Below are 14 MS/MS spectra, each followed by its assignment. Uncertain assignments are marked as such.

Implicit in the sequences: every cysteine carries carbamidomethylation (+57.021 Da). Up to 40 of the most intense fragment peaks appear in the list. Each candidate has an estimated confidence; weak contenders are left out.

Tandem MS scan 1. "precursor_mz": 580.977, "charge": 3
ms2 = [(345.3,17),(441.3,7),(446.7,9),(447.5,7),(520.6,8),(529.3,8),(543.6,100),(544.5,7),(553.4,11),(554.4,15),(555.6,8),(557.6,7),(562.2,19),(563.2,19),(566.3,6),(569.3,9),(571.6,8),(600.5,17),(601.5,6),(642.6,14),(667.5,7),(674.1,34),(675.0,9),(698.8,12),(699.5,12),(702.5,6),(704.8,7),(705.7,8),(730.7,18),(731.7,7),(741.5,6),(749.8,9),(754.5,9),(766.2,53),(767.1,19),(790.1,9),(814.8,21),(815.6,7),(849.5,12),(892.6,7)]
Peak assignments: [(441.3, "y3+"), (554.4, "y4+"), (667.5, "y5+"), (892.6, "y7+"), (446.7, "y7++"), (520.6, "y8++"), (600.5, "y9++"), (674.1, "y10++"), (730.7, "y11++"), (766.2, "y12++"), (814.8, "y13++"), (543.6, "y13+++"), (702.5, "b6+"), (849.5, "b7+")]
Candidates, best first:
* LPALFCFPQILQ(+0.98)HR: probable

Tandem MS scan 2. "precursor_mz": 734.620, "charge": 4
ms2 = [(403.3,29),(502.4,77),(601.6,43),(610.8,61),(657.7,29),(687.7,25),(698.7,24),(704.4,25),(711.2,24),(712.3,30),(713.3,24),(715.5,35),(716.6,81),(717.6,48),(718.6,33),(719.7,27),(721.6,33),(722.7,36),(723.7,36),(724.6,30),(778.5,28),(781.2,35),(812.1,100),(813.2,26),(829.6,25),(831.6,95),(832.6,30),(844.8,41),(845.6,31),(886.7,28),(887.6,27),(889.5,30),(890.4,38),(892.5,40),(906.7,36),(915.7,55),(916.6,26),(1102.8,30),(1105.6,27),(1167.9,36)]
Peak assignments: [(403.3, "y3+"), (502.4, "y4+"), (601.6, "y5+"), (723.7, "y12++"), (781.2, "y13++"), (831.6, "y14++"), (915.7, "y16++"), (892.5, "y24+++"), (1105.6, "b10+"), (1167.9, "b21++")]
Candidates, best first:
* FLLANLN(+0.98)GFNPATDMVKPEEMVVLDR via the M+1 peak: favoured
* FLLANLNGFN(+0.98)PATDMVKPEEMVVLDR via the M+1 peak: outside chance
* FLLAN(+0.98)LNGFNPATDMVKPEEMVVLDR via the M+1 peak: outside chance

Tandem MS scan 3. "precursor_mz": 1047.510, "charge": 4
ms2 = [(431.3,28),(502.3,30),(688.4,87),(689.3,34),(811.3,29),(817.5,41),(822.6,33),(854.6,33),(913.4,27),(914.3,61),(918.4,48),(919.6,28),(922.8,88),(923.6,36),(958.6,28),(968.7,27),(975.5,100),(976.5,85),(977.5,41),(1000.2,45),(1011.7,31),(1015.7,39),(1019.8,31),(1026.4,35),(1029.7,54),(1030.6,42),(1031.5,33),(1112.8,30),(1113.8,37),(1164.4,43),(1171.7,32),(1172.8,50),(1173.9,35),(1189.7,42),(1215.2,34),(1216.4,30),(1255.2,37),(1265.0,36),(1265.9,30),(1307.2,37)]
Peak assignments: [(431.3, "y3+"), (502.3, "y4+"), (688.4, "y5+"), (817.5, "y6+"), (918.4, "y7+"), (975.5, "y8+"), (1189.7, "y10+"), (1172.8, "y20++"), (822.6, "b15++"), (1215.2, "b22++"), (1265.0, "b23++"), (913.4, "b17-H2O++"), (689.3, "y5+ M+1"), (919.6, "y7+ M+1")]
Candidates, best first:
* YADADLNDVTLHSEVSLPFDLLVN(+0.98)QNLTLGTEWAQQR: outside chance
* YADADLNDVTLHSEVSLPFDLLVNQN(+0.98)LTLGTEWAQQR: outside chance
* YADADLNDVTLHSEVSLPFDLLVNQ(+0.98)NLTLGTEWAQQR: outside chance
* YADADLNDVTLHSEVSLPFDLLVNQNLTLGTEWAQQR via the M+1 peak: outside chance

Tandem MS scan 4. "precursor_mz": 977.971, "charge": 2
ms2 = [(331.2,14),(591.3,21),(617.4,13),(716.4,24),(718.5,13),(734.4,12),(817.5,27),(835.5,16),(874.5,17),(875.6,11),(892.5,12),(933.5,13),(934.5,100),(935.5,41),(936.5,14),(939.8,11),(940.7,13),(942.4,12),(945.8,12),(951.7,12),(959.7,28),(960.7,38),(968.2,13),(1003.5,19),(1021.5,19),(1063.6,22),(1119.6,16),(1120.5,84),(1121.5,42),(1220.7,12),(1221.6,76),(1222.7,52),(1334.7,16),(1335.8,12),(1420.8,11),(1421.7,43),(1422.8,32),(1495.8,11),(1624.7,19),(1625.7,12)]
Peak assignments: [(331.2, "y3+"), (591.3, "y5+"), (934.5, "y8+"), (1063.6, "y9+"), (1120.5, "y10+"), (1221.6, "y11+"), (1334.7, "y12+"), (1421.7, "y13+"), (734.4, "b7+"), (835.5, "b8+"), (892.5, "b9+"), (1021.5, "b10+"), (1495.8, "b14+"), (1624.7, "b15+"), (716.4, "b7-H2O+"), (817.5, "b8-H2O+"), (874.5, "b9-H2O+"), (1003.5, "b10-H2O+"), (875.6, "b9-H2O+ M+1"), (935.5, "y8+ M+1"), (1121.5, "y10+ M+1"), (1222.7, "y11+ M+1"), (1335.8, "y12+ M+1"), (1422.8, "y13+ M+1"), (1625.7, "b15+ M+1")]
Candidates, best first:
* FTGEVSLTGQ(+0.98)PFVMEPSK: secure

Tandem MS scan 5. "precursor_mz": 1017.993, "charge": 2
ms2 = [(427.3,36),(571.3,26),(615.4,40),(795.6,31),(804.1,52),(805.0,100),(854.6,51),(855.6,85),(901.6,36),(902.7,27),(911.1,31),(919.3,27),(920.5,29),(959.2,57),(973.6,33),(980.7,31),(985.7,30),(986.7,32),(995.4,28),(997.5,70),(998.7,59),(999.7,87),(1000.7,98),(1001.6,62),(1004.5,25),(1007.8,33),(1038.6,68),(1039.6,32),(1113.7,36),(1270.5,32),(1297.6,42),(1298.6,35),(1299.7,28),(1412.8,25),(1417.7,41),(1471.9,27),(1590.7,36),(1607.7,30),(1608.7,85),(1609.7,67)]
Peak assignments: [(1038.6, "y8+"), (1297.6, "y11+"), (1412.8, "y12+"), (1608.7, "y14+"), (805.0, "y14++"), (855.6, "y15++"), (427.3, "b4+"), (795.6, "b8+"), (997.5, "b10+"), (1039.6, "y8+ M+1"), (1298.6, "y11+ M+1"), (1609.7, "y14+ M+1")]
Candidates, best first:
* LVITPVDGSDP(+15.99)YEEM(+15.99)IPK: outside chance
* LVITPVDGSDPYEEM(+15.99)IP(+15.99)K: outside chance

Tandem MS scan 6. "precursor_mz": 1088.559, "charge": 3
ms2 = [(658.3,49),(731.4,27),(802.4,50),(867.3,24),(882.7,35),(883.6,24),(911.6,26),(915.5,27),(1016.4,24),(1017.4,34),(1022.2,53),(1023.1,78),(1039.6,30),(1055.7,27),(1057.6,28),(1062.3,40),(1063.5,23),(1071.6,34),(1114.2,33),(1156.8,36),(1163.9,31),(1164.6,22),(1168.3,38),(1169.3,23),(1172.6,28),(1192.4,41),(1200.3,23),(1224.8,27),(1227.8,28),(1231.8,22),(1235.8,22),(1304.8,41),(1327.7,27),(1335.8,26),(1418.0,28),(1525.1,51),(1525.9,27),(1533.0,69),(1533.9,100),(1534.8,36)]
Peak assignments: [(731.4, "y6+"), (802.4, "y7+"), (915.5, "y8+"), (1057.6, "y10+"), (1172.6, "y11+"), (1163.9, "y21++"), (1533.0, "y29++"), (867.3, "b9+"), (1231.8, "b24++"), (1418.0, "y27-H2O++"), (1039.6, "b11+ or y10-H2O+")]
Candidates, best first:
* AQPDLAEAAATTT(+27.99)ENPLQKIDAALAQVDTLR: outside chance
* AQPDLAEAAATT(+27.99)TENPLQKIDAALAQVDTLR: outside chance
* AQPDLAEAAAT(+27.99)TTENPLQKIDAALAQVDTLR: outside chance

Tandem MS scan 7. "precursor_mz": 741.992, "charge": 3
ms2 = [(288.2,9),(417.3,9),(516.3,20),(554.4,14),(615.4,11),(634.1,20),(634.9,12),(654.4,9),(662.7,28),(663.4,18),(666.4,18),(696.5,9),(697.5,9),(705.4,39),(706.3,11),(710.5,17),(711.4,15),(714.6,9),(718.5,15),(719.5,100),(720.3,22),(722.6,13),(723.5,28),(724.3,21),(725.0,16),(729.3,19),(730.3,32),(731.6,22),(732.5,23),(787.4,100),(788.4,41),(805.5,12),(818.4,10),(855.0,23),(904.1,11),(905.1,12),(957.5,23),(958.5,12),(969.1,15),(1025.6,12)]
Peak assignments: [(288.2, "y2+"), (417.3, "y3+"), (516.3, "y4+"), (615.4, "y5+"), (730.3, "y6+"), (787.4, "y7+"), (957.5, "y9+"), (554.4, "b9++"), (634.1, "b10++"), (662.7, "b11++"), (719.5, "b12++"), (805.5, "b14++"), (855.0, "b15++"), (969.1, "b17++"), (1025.6, "b18++"), (788.4, "y7+ M+1"), (958.5, "y9+ M+1")]
Candidates, best first:
* MHVHDEN(+0.98)NECGIGDVVEIR: uncertain
* MHVHDENN(+0.98)ECGIGDVVEIR: uncertain

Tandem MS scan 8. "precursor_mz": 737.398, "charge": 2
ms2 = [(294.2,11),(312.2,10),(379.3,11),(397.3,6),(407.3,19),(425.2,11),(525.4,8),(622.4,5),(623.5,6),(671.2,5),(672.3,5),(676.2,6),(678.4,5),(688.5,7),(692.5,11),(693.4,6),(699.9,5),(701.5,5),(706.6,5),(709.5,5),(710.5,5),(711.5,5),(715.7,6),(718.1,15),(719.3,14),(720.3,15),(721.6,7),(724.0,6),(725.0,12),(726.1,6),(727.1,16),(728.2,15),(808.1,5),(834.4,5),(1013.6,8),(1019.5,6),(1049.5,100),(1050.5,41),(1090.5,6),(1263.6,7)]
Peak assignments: [(688.5, "y6+"), (1049.5, "y9+"), (525.4, "y9++"), (1263.6, "y11+"), (312.2, "b3+"), (425.2, "b4+"), (623.5, "b6+"), (671.2, "y6-NH3+"), (834.4, "y7-NH3+"), (294.2, "b3-H2O+"), (407.3, "b4-H2O+"), (397.3, "a4+"), (1050.5, "y9+ M+1")]
Candidates, best first:
* (+26.02)-LATLPTYEEAIAR: outside chance

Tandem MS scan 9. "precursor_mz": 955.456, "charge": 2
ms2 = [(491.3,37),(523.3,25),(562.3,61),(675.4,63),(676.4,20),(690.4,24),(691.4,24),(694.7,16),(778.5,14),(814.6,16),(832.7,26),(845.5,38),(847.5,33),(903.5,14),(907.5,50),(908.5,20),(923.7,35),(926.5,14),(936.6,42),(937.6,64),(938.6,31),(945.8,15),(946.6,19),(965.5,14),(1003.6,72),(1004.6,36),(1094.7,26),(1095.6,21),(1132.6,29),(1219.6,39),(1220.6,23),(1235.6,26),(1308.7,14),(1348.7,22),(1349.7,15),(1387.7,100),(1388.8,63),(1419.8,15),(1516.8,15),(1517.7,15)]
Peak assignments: [(491.3, "y5+"), (562.3, "y6+"), (675.4, "y7+"), (845.5, "y9+"), (946.6, "y10+"), (1003.6, "y11+"), (1132.6, "y12+"), (1219.6, "y13+"), (1387.7, "y15+"), (694.7, "y15++"), (1516.8, "y16+"), (832.7, "y17++"), (523.3, "b4+"), (691.4, "b6+"), (778.5, "b7+"), (907.5, "b8+"), (1235.6, "b12+"), (1348.7, "b13+"), (1419.8, "b14+"), (676.4, "y7+ M+1"), (908.5, "b8+ M+1"), (1004.6, "y11+ M+1"), (1220.6, "y13+ M+1"), (1349.7, "b13+ M+1"), (1388.8, "y15+ M+1"), (1517.7, "y16+ M+1")]
Candidates, best first:
* VFM(+15.99)Q(+0.98)PASEGTGIIAGGAMR: probable

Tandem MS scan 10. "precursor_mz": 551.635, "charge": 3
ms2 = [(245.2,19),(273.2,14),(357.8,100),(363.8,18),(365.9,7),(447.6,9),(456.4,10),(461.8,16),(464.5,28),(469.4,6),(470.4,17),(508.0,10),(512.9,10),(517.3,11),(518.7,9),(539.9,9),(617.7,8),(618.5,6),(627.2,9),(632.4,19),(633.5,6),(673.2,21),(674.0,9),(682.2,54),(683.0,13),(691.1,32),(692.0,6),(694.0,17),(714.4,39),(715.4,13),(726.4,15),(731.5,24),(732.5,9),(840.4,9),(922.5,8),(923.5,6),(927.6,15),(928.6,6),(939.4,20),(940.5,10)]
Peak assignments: [(517.3, "y5+"), (632.4, "y6+"), (731.5, "y7+"), (927.6, "y9+"), (464.5, "y9++"), (508.0, "y10++"), (627.2, "y12++"), (691.1, "y13++"), (273.2, "b2+"), (726.4, "b6+"), (363.8, "b6++"), (922.5, "b8+"), (461.8, "b8++"), (714.4, "y7-NH3+"), (245.2, "a2+"), (633.5, "y6+ M+1"), (715.4, "y7-NH3+ M+1"), (732.5, "y7+ M+1"), (928.6, "y9+ M+1")]
Candidates, best first:
* (+26.02)-VFQTHSPVVDSIAVK: favoured

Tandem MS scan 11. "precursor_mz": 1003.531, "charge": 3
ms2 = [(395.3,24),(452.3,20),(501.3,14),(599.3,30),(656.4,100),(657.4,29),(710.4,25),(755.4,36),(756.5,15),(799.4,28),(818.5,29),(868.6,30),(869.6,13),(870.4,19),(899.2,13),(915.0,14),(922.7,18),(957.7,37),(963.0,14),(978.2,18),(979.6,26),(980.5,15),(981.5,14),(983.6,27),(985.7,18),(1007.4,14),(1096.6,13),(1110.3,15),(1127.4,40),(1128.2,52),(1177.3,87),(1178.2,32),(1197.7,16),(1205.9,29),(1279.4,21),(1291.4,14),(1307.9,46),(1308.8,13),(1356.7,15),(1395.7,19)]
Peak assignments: [(395.3, "y3+"), (452.3, "y4+"), (599.3, "y5+"), (656.4, "y6+"), (755.4, "y7+"), (868.6, "y8+"), (963.0, "y18++"), (1197.7, "y23++"), (1356.7, "y26++"), (799.4, "b8+"), (870.4, "b9+"), (983.6, "b10+"), (957.7, "b19++"), (1007.4, "b20++"), (1127.4, "b22++"), (1177.3, "b23++"), (1205.9, "b24++"), (1279.4, "b25++"), (1307.9, "b26++"), (979.6, "y9-NH3+"), (1096.6, "y21-H2O++"), (710.4, "b7-H2O+"), (657.4, "y6+ M+1"), (756.5, "y7+ M+1"), (869.6, "y8+ M+1"), (980.5, "y9-NH3+ M+1")]
Candidates, best first:
* (+42.01)-AALESTLAAITESLKEGDAVQLVGFGTFK: favoured

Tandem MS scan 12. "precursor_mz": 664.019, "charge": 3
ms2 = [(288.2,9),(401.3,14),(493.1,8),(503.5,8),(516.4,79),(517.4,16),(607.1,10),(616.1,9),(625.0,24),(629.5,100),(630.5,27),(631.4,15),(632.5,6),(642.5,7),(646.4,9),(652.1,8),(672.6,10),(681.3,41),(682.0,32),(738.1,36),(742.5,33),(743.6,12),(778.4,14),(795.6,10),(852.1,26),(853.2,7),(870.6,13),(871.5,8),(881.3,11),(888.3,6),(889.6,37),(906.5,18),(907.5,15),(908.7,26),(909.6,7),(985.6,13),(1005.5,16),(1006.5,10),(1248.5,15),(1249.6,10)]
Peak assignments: [(288.2, "y2+"), (401.3, "y3+"), (629.5, "y5+"), (742.5, "y6+"), (870.6, "y7+"), (985.6, "y8+"), (607.1, "y10++"), (889.6, "y15++"), (778.4, "b7+"), (906.5, "b8+"), (1005.5, "b9+"), (503.5, "b9++"), (1248.5, "b11+"), (625.0, "b11++"), (681.3, "b12++"), (795.6, "b14++"), (852.1, "b15++"), (908.7, "b16++"), (616.1, "b11-H2O++"), (672.6, "b12-H2O++"), (516.4, "y4+ or b5+"), (738.1, "y12++ or b13++"), (630.5, "y5+ M+1"), (743.6, "y6+ M+1"), (871.5, "y7+ M+1"), (1006.5, "b9+ M+1"), (1249.6, "b11+ M+1")]
Candidates, best first:
* VLSESDFQVN(+0.98)QLLDILR: uncertain
* VLSESDFQVNQ(+0.98)LLDILR: outside chance

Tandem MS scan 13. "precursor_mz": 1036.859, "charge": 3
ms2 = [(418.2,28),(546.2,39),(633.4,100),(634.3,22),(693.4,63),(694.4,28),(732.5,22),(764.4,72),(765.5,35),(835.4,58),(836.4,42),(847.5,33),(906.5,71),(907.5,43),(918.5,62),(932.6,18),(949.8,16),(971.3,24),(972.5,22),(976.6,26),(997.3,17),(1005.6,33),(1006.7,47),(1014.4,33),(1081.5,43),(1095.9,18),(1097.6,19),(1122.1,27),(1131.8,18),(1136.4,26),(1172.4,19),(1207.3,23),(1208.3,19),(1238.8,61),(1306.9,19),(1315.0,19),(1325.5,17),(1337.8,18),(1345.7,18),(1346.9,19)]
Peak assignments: none
Candidates, best first: no peptide assigned

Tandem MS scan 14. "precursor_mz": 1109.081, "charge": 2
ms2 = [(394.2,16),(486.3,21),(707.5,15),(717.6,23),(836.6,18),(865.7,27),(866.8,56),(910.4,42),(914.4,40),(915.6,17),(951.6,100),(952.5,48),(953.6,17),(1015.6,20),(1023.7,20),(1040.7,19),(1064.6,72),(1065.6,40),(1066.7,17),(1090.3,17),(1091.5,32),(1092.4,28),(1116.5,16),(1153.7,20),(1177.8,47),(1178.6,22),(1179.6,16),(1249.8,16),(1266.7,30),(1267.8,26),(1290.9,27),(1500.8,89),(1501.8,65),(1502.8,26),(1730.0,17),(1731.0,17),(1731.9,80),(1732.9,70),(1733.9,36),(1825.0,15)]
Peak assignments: [(394.2, "y3+"), (707.5, "y6+"), (836.6, "y7+"), (951.6, "y8+"), (1064.6, "y9+"), (1177.8, "y10+"), (1290.9, "y11+"), (1731.9, "y15+"), (866.8, "y15++"), (486.3, "b5+"), (1040.7, "b10+"), (1153.7, "b11+"), (1266.7, "b12+"), (1023.7, "b10-NH3+"), (1249.8, "b12-NH3+"), (910.4, "b9-NH3+ or y16++"), (952.5, "y8+ M+1"), (1065.6, "y9+ M+1"), (1178.6, "y10+ M+1"), (1267.8, "b12+ M+1"), (1732.9, "y15+ M+1")]
Candidates, best first:
* GLDLSPTNELLIDESLIGW(+3.99)K: favoured

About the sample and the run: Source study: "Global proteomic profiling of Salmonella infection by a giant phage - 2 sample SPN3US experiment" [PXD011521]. The study profiles the proteome of Salmonella enterica serovar Typhimurium cells infected with the giant phage SPN3US. It compares them with an uninfected culture at 20 minutes post infection. Each sample's gel lane was cut into six slices that were analysed separately. Enzymatic digestion was performed using trypsin. Analysis was carried out on LTQ Orbitrap Velos. MS2 resolution: low (0.5 m/z tolerance).